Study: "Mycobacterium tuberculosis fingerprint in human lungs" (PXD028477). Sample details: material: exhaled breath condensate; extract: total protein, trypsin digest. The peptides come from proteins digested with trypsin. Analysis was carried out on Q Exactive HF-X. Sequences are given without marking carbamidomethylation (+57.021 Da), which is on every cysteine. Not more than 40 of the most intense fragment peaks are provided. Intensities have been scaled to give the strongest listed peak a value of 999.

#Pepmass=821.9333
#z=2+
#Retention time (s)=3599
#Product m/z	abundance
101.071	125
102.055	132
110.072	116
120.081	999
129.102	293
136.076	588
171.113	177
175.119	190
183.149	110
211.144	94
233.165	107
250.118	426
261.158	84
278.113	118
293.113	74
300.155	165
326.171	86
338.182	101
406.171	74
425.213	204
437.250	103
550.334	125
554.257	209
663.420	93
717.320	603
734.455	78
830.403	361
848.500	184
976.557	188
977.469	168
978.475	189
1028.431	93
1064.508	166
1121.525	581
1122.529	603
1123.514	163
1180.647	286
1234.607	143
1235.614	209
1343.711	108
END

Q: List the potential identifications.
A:
  LGEYGFQNALIVRY: almost certain

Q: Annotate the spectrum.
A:
ion	m/z
imm. Q	101.071
imm. E	102.055
imm. F	120.081
imm. Y	136.076
b2	171.113
b3	300.155
y2	338.182
y3	437.250
y4	550.334
y5	663.420
y6	734.455
y7	848.500
y8	976.557
y10	1180.647
y11	1343.711